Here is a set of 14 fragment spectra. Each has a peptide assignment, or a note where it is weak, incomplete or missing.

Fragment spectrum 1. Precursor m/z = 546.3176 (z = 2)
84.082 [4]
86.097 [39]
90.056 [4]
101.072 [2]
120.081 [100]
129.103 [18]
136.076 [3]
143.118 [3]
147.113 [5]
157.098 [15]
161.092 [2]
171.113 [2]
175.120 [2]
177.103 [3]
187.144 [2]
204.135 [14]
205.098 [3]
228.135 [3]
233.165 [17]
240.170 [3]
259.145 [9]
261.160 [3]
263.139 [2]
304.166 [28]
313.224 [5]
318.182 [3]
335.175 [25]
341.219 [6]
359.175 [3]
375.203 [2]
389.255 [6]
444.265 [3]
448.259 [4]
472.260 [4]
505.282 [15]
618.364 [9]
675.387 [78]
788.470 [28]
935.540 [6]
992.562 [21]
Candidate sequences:
1) VGFIGLGIMGK: confident, 99%
Backbone bonds with an ion: 10 of 10; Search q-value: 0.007
Fragment matches:
84.082 [4] = immonium K-NH3
86.097 [39] = immonium L/I
90.056 [4] = ?
101.072 [2] = ?
120.081 [100] = immonium F
129.103 [18] = a2
136.076 [3] = ?
143.118 [3] = internal IG-CO
147.113 [5] = y1
157.098 [15] = b2
161.092 [2] = ?
171.113 [2] = internal IG
175.120 [2] = ?
177.103 [3] = internal GF-CO
187.144 [2] = ?
204.135 [14] = y2
205.098 [3] = internal GF
228.135 [3] = internal GLG
233.165 [17] = internal FI-CO
240.170 [3] = ?
259.145 [9] = ?
261.160 [3] = internal FI
263.139 [2] = ?
304.166 [28] = b3
313.224 [5] = ?
318.182 [3] = internal GFI
335.175 [25] = y3
341.219 [6] = internal IGLG
359.175 [3] = internal GIMG
375.203 [2] = internal GFIG
389.255 [6] = ?
444.265 [3] = ?
448.259 [4] = y4
472.260 [4] = ?
505.282 [15] = y5
618.364 [9] = y6
675.387 [78] = y7
788.470 [28] = y8
935.540 [6] = y9
992.562 [21] = y10

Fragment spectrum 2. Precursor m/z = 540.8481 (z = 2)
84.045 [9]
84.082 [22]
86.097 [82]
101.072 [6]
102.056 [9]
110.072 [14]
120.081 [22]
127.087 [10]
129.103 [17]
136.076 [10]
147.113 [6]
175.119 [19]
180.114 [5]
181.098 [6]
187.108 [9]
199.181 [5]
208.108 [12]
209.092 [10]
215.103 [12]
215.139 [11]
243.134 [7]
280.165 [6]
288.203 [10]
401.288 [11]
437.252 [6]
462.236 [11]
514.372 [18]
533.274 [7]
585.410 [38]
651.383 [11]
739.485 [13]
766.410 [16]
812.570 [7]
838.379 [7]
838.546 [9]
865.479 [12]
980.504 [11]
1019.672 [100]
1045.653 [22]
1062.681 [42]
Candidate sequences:
1) QPVK[Carbamyl]ALILR: probable, 90%
Backbone bonds with an ion: 5 of 8; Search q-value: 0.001
Fragment matches:
84.045 [9] = immonium Q-NH3
84.082 [22] = ?
86.097 [82] = immonium L/I
101.072 [6] = a1
102.056 [9] = ?
110.072 [14] = ?
120.081 [22] = ?
127.087 [10] = ?
129.103 [17] = ?
136.076 [10] = ?
147.113 [6] = ?
175.119 [19] = y1
180.114 [5] = ?
181.098 [6] = ?
187.108 [9] = ?
199.181 [5] = ?
208.108 [12] = b2-H2O
209.092 [10] = b2-NH3
215.103 [12] = ?
215.139 [11] = ?
243.134 [7] = ?
280.165 [6] = ?
288.203 [10] = y2
401.288 [11] = y3
437.252 [6] = ?
462.236 [11] = ?
514.372 [18] = y4
533.274 [7] = ?
585.410 [38] = y5
651.383 [11] = ?
739.485 [13] = y6-NH3
766.410 [16] = ?
812.570 [7] = ?
838.379 [7] = ?
838.546 [9] = y7-NH3
865.479 [12] = ?
980.504 [11] = ?
1019.672 [100] = ?
1045.653 [22] = ?
1062.681 [42] = ?

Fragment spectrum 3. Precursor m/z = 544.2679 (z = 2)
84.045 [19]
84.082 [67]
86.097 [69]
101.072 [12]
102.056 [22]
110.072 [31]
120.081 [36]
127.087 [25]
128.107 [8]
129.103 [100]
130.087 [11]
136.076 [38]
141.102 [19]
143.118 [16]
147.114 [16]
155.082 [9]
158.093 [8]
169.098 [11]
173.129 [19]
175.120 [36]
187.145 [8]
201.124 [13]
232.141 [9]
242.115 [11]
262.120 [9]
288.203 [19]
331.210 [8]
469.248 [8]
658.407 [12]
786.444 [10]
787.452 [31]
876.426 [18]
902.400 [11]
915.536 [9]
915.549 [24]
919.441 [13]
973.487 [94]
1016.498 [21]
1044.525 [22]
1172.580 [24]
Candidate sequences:
1) APGSDK[Carbamyl]WQR: unlikely, 30%
Fragment matches:
84.045 [19] = immonium Q-NH3
84.082 [67] = ?
86.097 [69] = ?
101.072 [12] = immonium Q
102.056 [22] = ?
110.072 [31] = ?
120.081 [36] = ?
127.087 [25] = ?
128.107 [8] = ?
129.103 [100] = ?
130.087 [11] = ?
136.076 [38] = ?
141.102 [19] = a2
143.118 [16] = ?
147.114 [16] = ?
155.082 [9] = ?
158.093 [8] = y1-NH3
169.098 [11] = b2
173.129 [19] = ?
175.120 [36] = y1
187.145 [8] = ?
201.124 [13] = ?
232.141 [9] = ?
242.115 [11] = ?
262.120 [9] = ?
288.203 [19] = ?
331.210 [8] = ?
469.248 [8] = ?
658.407 [12] = ?
786.444 [10] = ?
787.452 [31] = ?
876.426 [18] = ?
902.400 [11] = y7-NH3
915.536 [9] = ?
915.549 [24] = ?
919.441 [13] = y7
973.487 [94] = ?
1016.498 [21] = y8
1044.525 [22] = ?
1172.580 [24] = ?

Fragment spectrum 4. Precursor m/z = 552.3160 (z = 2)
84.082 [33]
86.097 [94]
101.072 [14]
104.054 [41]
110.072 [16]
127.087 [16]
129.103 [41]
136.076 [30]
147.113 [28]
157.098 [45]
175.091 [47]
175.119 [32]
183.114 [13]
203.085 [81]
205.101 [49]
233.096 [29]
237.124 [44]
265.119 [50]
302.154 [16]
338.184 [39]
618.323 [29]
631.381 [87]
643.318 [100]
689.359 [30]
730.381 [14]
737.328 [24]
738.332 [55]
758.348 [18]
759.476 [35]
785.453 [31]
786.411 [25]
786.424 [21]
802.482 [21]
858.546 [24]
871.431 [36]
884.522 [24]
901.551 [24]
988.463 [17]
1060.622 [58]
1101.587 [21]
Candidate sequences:
1) MAVK[Carbamyl]GSQVIK: possible, 40%
Fragment matches:
84.082 [33] = immonium K-NH3
86.097 [94] = immonium L/I
101.072 [14] = immonium Q
104.054 [41] = immonium M
110.072 [16] = ?
127.087 [16] = ?
129.103 [41] = y1-H2O
136.076 [30] = ?
147.113 [28] = y1
157.098 [45] = ?
175.091 [47] = a2
175.119 [32] = ?
183.114 [13] = ?
203.085 [81] = b2
205.101 [49] = ?
233.096 [29] = ?
237.124 [44] = ?
265.119 [50] = ?
302.154 [16] = b3
338.184 [39] = ?
618.323 [29] = ?
631.381 [87] = y6
643.318 [100] = ?
689.359 [30] = ?
730.381 [14] = ?
737.328 [24] = ?
738.332 [55] = ?
758.348 [18] = ?
759.476 [35] = ?
785.453 [31] = y7-NH3
786.411 [25] = ?
786.424 [21] = ?
802.482 [21] = y7
858.546 [24] = ?
871.431 [36] = ?
884.522 [24] = y8-NH3
901.551 [24] = y8
988.463 [17] = ?
1060.622 [58] = ?
1101.587 [21] = ?

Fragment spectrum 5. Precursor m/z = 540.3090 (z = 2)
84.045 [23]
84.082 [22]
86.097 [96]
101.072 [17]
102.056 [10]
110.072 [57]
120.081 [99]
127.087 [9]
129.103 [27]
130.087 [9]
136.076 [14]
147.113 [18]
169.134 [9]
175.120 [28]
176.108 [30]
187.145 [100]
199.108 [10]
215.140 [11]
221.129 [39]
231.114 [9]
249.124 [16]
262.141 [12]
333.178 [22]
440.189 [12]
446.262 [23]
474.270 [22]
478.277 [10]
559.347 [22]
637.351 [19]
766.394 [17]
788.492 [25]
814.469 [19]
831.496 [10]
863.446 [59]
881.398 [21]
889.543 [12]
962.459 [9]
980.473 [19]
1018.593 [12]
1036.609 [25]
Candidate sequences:
1) FTTK[Carbamyl]IIADK: probable, 90%
Backbone bonds with an ion: 6 of 8; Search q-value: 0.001
Fragment matches:
84.045 [23] = ?
84.082 [22] = immonium K-NH3
86.097 [96] = immonium L/I
101.072 [17] = ?
102.056 [10] = ?
110.072 [57] = ?
120.081 [99] = immonium F
127.087 [9] = ?
129.103 [27] = y1-H2O
130.087 [9] = y1-NH3
136.076 [14] = ?
147.113 [18] = y1
169.134 [9] = ?
175.120 [28] = ?
176.108 [30] = ?
187.145 [100] = ?
199.108 [10] = ?
215.140 [11] = ?
221.129 [39] = a2
231.114 [9] = b2-H2O
249.124 [16] = b2
262.141 [12] = y2
333.178 [22] = y3
440.189 [12] = ?
446.262 [23] = y4
474.270 [22] = ?
478.277 [10] = ?
559.347 [22] = y5
637.351 [19] = ?
766.394 [17] = ?
788.492 [25] = ?
814.469 [19] = y7-NH3
831.496 [10] = y7
863.446 [59] = ?
881.398 [21] = ?
889.543 [12] = ?
962.459 [9] = ?
980.473 [19] = ?
1018.593 [12] = ?
1036.609 [25] = ?

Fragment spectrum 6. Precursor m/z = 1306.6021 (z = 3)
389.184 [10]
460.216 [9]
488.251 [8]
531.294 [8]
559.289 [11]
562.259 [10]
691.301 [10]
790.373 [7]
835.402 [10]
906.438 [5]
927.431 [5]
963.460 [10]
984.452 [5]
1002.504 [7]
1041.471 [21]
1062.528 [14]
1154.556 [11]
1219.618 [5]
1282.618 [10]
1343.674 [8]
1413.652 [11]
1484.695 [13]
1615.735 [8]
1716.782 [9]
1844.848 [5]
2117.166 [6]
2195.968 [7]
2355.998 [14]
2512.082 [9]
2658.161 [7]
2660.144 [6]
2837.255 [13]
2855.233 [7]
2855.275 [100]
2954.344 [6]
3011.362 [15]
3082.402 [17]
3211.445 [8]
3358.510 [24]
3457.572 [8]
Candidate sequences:
1) APQYVFEAGVPVFGVC[Carbamidomethyl]YGMQTMAMQLGGHVEGSNER selected as M+1: confident, 99%
Backbone bonds with an ion: 23 of 35; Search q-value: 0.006
Fragment matches:
389.184 [10] = internal PQY
460.216 [9] = b4
488.251 [8] = internal PQYV
531.294 [8] = a5
559.289 [11] = b5
562.259 [10] = y5
691.301 [10] = y6
790.373 [7] = y7
835.402 [10] = b7
906.438 [5] = b8
927.431 [5] = y8
963.460 [10] = b9
984.452 [5] = y9
1002.504 [7] = ?
1041.471 [21] = y10
1062.528 [14] = b10
1154.556 [11] = y11
1219.618 [5] = ?
1282.618 [10] = y12
1343.674 [8] = ?
1413.652 [11] = y13
1484.695 [13] = y14
1615.735 [8] = y15
1716.782 [9] = y16
1844.848 [5] = y17
2117.166 [6] = ?
2195.968 [7] = y20
2355.998 [14] = y21
2512.082 [9] = y23
2658.161 [7] = ?
2660.144 [6] = ?
2837.255 [13] = y26-H2O
2855.233 [7] = ?
2855.275 [100] = y26
2954.344 [6] = y27
3011.362 [15] = y28
3082.402 [17] = y29
3211.445 [8] = y30
3358.510 [24] = y31
3457.572 [8] = y32

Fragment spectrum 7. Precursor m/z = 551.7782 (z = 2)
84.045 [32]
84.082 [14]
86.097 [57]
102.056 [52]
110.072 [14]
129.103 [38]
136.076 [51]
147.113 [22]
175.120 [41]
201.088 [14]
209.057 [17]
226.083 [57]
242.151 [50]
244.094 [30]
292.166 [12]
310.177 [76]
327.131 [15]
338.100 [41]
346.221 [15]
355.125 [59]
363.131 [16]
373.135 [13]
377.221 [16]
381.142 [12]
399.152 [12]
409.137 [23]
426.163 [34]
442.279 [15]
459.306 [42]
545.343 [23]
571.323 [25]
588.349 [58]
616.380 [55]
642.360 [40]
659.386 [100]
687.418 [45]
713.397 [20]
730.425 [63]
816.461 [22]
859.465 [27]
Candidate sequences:
1) ENEAAELK[Carbamyl]R: probable, 90%
Backbone bonds with an ion: 7 of 8; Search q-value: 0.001; Protein's organism: Enterobacter cloacae
Fragment matches:
84.045 [32] = immonium E-H2O
84.082 [14] = ?
86.097 [57] = immonium L/I
102.056 [52] = a1
110.072 [14] = ?
129.103 [38] = ?
136.076 [51] = ?
147.113 [22] = ?
175.120 [41] = y1
201.088 [14] = internal EA
209.057 [17] = ?
226.083 [57] = b2-H2O
242.151 [50] = ?
244.094 [30] = b2
292.166 [12] = ?
310.177 [76] = ?
327.131 [15] = ?
338.100 [41] = ?
346.221 [15] = y2
355.125 [59] = b3-H2O
363.131 [16] = ?
373.135 [13] = b3
377.221 [16] = ?
381.142 [12] = ?
399.152 [12] = ?
409.137 [23] = ?
426.163 [34] = b4-H2O
442.279 [15] = y3-NH3
459.306 [42] = y3
545.343 [23] = ?
571.323 [25] = y4-NH3
588.349 [58] = y4
616.380 [55] = ?
642.360 [40] = y5-NH3
659.386 [100] = y5
687.418 [45] = ?
713.397 [20] = y6-NH3
730.425 [63] = y6
816.461 [22] = ?
859.465 [27] = y7

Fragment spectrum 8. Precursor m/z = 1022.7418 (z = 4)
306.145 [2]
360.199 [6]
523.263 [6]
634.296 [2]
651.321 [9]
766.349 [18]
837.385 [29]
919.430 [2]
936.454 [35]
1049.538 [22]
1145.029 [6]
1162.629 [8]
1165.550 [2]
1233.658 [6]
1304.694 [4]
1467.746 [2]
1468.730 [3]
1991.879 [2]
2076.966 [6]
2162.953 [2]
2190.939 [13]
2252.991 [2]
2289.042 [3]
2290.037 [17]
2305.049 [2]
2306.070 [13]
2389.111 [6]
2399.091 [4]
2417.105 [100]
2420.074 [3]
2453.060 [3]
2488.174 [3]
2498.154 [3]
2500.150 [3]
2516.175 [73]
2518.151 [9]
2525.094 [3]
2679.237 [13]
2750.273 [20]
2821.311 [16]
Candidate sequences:
1) [Carbamyl]-LIAEASC[Carbamidomethyl]AEGETIHNMPGGVTPDQVYAALLVADQYGQR: unlikely, 25%
Fragment matches:
306.145 [2] = internal YAA
360.199 [6] = y3
523.263 [6] = y4
634.296 [2] = y5-NH3
651.321 [9] = y5
766.349 [18] = y6
837.385 [29] = y7
919.430 [2] = y8-NH3
936.454 [35] = y8
1049.538 [22] = y9
1145.029 [6] = ?
1162.629 [8] = y10
1165.550 [2] = ?
1233.658 [6] = y11
1304.694 [4] = y12
1467.746 [2] = ?
1468.730 [3] = ?
1991.879 [2] = ?
2076.966 [6] = ?
2162.953 [2] = ?
2190.939 [13] = ?
2252.991 [2] = ?
2289.042 [3] = ?
2290.037 [17] = ?
2305.049 [2] = ?
2306.070 [13] = ?
2389.111 [6] = ?
2399.091 [4] = ?
2417.105 [100] = ?
2420.074 [3] = ?
2453.060 [3] = ?
2488.174 [3] = ?
2498.154 [3] = ?
2500.150 [3] = ?
2516.175 [73] = ?
2518.151 [9] = ?
2525.094 [3] = ?
2679.237 [13] = ?
2750.273 [20] = ?
2821.311 [16] = ?

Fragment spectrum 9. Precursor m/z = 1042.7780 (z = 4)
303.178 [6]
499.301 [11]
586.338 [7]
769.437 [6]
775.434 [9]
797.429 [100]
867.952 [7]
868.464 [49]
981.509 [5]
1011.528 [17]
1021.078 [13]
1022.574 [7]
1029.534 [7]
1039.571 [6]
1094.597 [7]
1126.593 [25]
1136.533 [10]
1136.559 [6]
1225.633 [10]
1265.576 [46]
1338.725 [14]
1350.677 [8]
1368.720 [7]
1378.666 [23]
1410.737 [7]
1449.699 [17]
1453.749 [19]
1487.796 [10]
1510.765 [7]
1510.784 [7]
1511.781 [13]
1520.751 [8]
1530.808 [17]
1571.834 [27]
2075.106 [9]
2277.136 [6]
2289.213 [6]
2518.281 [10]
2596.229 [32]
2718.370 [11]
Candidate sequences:
1) GFEHIC[Carbamidomethyl]HALAEIAAQNDDVQIVYPVHLNPNVSEPVNR selected as M+2: likely, 75%
2) GFEHIC[Carbamidomethyl]HALAEIAAQN[Deamidated]DDVQIVYPVHLNPNVSEPVNR selected as M+1: unlikely, 10%
Protein's organism: Enterobacter cloacae
Fragment matches for the first candidate:
303.178 [6] = ?
499.301 [11] = ?
586.338 [7] = ?
769.437 [6] = ?
775.434 [9] = ?
797.429 [100] = ?
867.952 [7] = y15²⁺
868.464 [49] = ?
981.509 [5] = ?
1011.528 [17] = y9
1021.078 [13] = ?
1022.574 [7] = ?
1029.534 [7] = ?
1039.571 [6] = ?
1094.597 [7] = ?
1126.593 [25] = ?
1136.533 [10] = b10
1136.559 [6] = ?
1225.633 [10] = ?
1265.576 [46] = b11
1338.725 [14] = ?
1350.677 [8] = y24-NH3²⁺
1368.720 [7] = ?
1378.666 [23] = b12
1410.737 [7] = ?
1449.699 [17] = b13
1453.749 [19] = ?
1487.796 [10] = ?
1510.765 [7] = ?
1510.784 [7] = ?
1511.781 [13] = ?
1520.751 [8] = b14
1530.808 [17] = ?
1571.834 [27] = y14
2075.106 [9] = y18
2277.136 [6] = ?
2289.213 [6] = y20
2518.281 [10] = y22
2596.229 [32] = ?
2718.370 [11] = ?

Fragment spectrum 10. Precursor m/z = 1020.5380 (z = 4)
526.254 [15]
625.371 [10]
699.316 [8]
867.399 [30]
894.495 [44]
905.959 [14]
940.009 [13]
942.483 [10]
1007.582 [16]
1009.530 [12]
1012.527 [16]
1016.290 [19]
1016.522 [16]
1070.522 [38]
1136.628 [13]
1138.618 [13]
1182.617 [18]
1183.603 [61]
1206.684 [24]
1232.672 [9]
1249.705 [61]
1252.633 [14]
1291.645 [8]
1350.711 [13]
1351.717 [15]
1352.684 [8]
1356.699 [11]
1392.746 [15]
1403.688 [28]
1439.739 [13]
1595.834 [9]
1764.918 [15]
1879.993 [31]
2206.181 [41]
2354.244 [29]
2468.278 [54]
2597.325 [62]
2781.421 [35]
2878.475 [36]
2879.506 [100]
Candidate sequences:
1) QPNFTEKLELPALEDFSQLLEEQNKEISTTIAFVR selected as M+1: probable, 90%
Backbone bonds with an ion: 9 of 34; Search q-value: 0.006
Fragment matches:
526.254 [15] = ?
625.371 [10] = ?
699.316 [8] = b6-H2O
867.399 [30] = ?
894.495 [44] = y8
905.959 [14] = ?
940.009 [13] = ?
942.483 [10] = ?
1007.582 [16] = y9
1009.530 [12] = ?
1012.527 [16] = ?
1016.290 [19] = ?
1016.522 [16] = ?
1070.522 [38] = b9-NH3
1136.628 [13] = y10
1138.618 [13] = ?
1182.617 [18] = b10-H2O
1183.603 [61] = b10-NH3
1206.684 [24] = ?
1232.672 [9] = ?
1249.705 [61] = ?
1252.633 [14] = ?
1291.645 [8] = ?
1350.711 [13] = b12-H2O
1351.717 [15] = b12-H2O isotope
1352.684 [8] = ?
1356.699 [11] = ?
1392.746 [15] = ?
1403.688 [28] = ?
1439.739 [13] = y25²⁺
1595.834 [9] = ?
1764.918 [15] = y15
1879.993 [31] = ?
2206.181 [41] = y19
2354.244 [29] = ?
2468.278 [54] = y21
2597.325 [62] = y22
2781.421 [35] = y24
2878.475 [36] = y25
2879.506 [100] = ?

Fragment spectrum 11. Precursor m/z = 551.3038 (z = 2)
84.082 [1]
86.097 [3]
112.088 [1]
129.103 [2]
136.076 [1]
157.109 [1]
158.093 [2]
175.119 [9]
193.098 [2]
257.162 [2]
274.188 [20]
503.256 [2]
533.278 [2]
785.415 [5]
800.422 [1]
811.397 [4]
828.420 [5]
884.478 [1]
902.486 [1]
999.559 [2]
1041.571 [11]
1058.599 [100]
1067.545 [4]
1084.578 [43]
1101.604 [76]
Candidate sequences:
1) [Carbamyl]-REEIKEVR: unlikely, 20%
2) REEIK[Carbamyl]EVR: unlikely, 15%
Fragment matches for the first candidate:
84.082 [1] = immonium K-NH3
86.097 [3] = immonium L/I
112.088 [1] = immonium R-NH3
129.103 [2] = ?
136.076 [1] = ?
157.109 [1] = y1-H2O
158.093 [2] = y1-NH3
175.119 [9] = y1
193.098 [2] = ?
257.162 [2] = y2-NH3
274.188 [20] = y2
503.256 [2] = ?
533.278 [2] = ?
785.415 [5] = ?
800.422 [1] = a6
811.397 [4] = b6-NH3
828.420 [5] = b6
884.478 [1] = y7-H2O
902.486 [1] = y7
999.559 [2] = ?
1041.571 [11] = ?
1058.599 [100] = ?
1067.545 [4] = ?
1084.578 [43] = ?
1101.604 [76] = prec

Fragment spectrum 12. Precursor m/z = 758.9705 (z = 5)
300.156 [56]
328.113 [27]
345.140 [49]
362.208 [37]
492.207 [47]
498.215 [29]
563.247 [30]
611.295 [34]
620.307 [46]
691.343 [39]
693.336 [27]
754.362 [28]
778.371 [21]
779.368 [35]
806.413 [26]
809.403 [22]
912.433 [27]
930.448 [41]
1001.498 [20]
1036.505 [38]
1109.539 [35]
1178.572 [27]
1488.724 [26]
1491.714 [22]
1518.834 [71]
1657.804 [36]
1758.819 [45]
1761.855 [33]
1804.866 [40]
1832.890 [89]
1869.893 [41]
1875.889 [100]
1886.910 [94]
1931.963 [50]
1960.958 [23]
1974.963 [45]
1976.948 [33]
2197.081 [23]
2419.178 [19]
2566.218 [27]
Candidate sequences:
1) TLFSQSDVISLHC[Carbamidomethyl]PLTPENYHLLNQSAFD[Carbamidomethyl]QMK: unlikely, 15%
2) TLFSQSDVISLHC[Carbamidomethyl]PLTPENYHLLNQSAFDQM[Carbamidomethyl]K: unlikely, 15%
Fragment matches for the first candidate:
300.156 [56] = ?
328.113 [27] = ?
345.140 [49] = ?
362.208 [37] = b3
492.207 [47] = ?
498.215 [29] = ?
563.247 [30] = y9²⁺
611.295 [34] = ?
620.307 [46] = ?
691.343 [39] = ?
693.336 [27] = ?
754.362 [28] = ?
778.371 [21] = y6-H2O
779.368 [35] = b7
806.413 [26] = ?
809.403 [22] = ?
912.433 [27] = ?
930.448 [41] = ?
1001.498 [20] = ?
1036.505 [38] = ?
1109.539 [35] = ?
1178.572 [27] = ?
1488.724 [26] = b13
1491.714 [22] = ?
1518.834 [71] = ?
1657.804 [36] = ?
1758.819 [45] = ?
1761.855 [33] = ?
1804.866 [40] = ?
1832.890 [89] = ?
1869.893 [41] = ?
1875.889 [100] = ?
1886.910 [94] = ?
1931.963 [50] = ?
1960.958 [23] = ?
1974.963 [45] = ?
1976.948 [33] = ?
2197.081 [23] = ?
2419.178 [19] = ?
2566.218 [27] = ?

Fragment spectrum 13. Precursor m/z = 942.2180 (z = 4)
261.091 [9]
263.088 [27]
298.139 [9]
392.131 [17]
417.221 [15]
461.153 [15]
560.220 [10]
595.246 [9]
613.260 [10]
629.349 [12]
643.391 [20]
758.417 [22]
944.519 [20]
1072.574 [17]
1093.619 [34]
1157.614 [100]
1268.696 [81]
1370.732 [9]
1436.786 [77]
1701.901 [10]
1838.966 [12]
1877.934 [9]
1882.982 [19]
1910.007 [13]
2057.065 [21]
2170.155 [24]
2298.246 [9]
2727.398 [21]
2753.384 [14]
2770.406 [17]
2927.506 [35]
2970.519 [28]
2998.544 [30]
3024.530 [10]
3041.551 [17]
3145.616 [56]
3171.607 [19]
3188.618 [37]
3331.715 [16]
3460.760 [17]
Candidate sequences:
1) MMESVFASLDDAQK[Carbamyl]LFAHHQPAPVQSVDLLGQGR: likely, 70%
Fragment matches:
261.091 [9] = internal ME
263.088 [27] = b2
298.139 [9] = ?
392.131 [17] = b3
417.221 [15] = y4
461.153 [15] = b4-H2O
560.220 [10] = b5-H2O
595.246 [9] = ?
613.260 [10] = ?
629.349 [12] = ?
643.391 [20] = y6
758.417 [22] = y7
944.519 [20] = y9
1072.574 [17] = y10
1093.619 [34] = ?
1157.614 [100] = ?
1268.696 [81] = y12
1370.732 [9] = ?
1436.786 [77] = y14
1701.901 [10] = y16
1838.966 [12] = y17
1877.934 [9] = ?
1882.982 [19] = ?
1910.007 [13] = y18
2057.065 [21] = y19
2170.155 [24] = y20
2298.246 [9] = ?
2727.398 [21] = ?
2753.384 [14] = y25-NH3
2770.406 [17] = y25
2927.506 [35] = ?
2970.519 [28] = y27
2998.544 [30] = ?
3024.530 [10] = y28-NH3
3041.551 [17] = y28
3145.616 [56] = ?
3171.607 [19] = y29-NH3
3188.618 [37] = y29
3331.715 [16] = ?
3460.760 [17] = ?

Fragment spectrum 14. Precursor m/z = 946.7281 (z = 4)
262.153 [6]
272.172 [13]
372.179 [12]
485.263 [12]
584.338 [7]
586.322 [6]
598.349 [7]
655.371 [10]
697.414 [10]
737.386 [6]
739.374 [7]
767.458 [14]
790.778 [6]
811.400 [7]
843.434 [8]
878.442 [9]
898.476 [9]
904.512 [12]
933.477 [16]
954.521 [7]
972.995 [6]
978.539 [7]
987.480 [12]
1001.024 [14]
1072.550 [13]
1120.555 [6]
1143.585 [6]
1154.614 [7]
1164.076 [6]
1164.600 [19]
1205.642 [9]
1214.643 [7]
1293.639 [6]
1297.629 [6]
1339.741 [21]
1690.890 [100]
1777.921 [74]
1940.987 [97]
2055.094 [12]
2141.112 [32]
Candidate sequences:
1) IEELLVAEGIMEEGESLYSPSNIMLMHHVTAALR selected as M+1: probable, 90%
Backbone bonds with an ion: 12 of 33; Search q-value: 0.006
Fragment matches:
262.153 [6] = ?
272.172 [13] = ?
372.179 [12] = b3
485.263 [12] = b4
584.338 [7] = ?
586.322 [6] = ?
598.349 [7] = b5
655.371 [10] = ?
697.414 [10] = b6
737.386 [6] = ?
739.374 [7] = ?
767.458 [14] = y7
790.778 [6] = ?
811.400 [7] = ?
843.434 [8] = ?
878.442 [9] = ?
898.476 [9] = ?
904.512 [12] = y8
933.477 [16] = ?
954.521 [7] = b9
972.995 [6] = ?
978.539 [7] = ?
987.480 [12] = ?
1001.024 [14] = ?
1072.550 [13] = ?
1120.555 [6] = ?
1143.585 [6] = ?
1154.614 [7] = ?
1164.076 [6] = y21²⁺
1164.600 [19] = ?
1205.642 [9] = ?
1214.643 [7] = ?
1293.639 [6] = ?
1297.629 [6] = ?
1339.741 [21] = ?
1690.890 [100] = y15
1777.921 [74] = y16
1940.987 [97] = y17
2055.094 [12] = ?
2141.112 [32] = y19

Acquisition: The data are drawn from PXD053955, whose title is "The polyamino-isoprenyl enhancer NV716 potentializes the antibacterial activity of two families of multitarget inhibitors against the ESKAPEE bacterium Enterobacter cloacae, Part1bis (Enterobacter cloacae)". organism=Enterobacter cloacae. The enzyme used for digestion was trypsin. Run on Q Exactive Plus. Charge deconvolution was applied to those fragments whose charge was readable.